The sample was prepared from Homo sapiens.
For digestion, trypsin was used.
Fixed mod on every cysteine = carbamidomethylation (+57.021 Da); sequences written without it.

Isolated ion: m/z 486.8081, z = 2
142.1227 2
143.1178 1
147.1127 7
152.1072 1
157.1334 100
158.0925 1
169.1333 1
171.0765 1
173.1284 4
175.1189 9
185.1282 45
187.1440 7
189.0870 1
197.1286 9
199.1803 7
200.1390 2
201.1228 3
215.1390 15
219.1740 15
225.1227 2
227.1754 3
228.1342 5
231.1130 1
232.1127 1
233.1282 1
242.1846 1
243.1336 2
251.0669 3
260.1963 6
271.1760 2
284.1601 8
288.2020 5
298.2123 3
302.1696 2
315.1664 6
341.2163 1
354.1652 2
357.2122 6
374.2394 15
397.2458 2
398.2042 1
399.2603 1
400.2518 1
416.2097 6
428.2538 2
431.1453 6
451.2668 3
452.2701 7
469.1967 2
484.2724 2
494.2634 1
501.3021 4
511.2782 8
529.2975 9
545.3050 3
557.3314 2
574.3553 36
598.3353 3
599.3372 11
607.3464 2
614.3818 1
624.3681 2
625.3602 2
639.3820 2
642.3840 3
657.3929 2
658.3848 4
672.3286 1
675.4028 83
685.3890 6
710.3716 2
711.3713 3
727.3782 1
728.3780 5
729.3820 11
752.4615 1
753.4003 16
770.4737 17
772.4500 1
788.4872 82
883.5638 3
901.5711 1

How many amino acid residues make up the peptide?
9 residues long.

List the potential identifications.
{"ALLTSLNLK": "99%"}

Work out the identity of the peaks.
y1 = 147.1127 | a2 = 157.1334 | int. TS-H2O = 171.0765 | int. SL-CO = 173.1284 | b2 = 185.1282 | int. LT-CO = 187.1440 | int. TS = 189.0870 | int. LT-H2O = 197.1286 | int. LL-CO = 199.1803 | int. LN-CO = 200.1390 | int. SL = 201.1228 | int. LT = 215.1390 | int. LL = 227.1754 | int. LN = 228.1342 | y2-H2O = 242.1846 | y2 = 260.1963 | int. LTS-H2O = 284.1601 | b3 = 298.2123 | int. LTS = 302.1696 | int. SLN = 315.1664 | int. LNL = 341.2163 | y3-NH3 = 357.2122 | y3 = 374.2394 | b4 = 399.2603 | y5-NH3 = 557.3314 | y5 = 574.3553 | y6-H2O = 657.3929 | y6 = 675.4028 | y7-H2O = 770.4737 | y7 = 788.4872 | y8-H2O = 883.5638 | y8 = 901.5711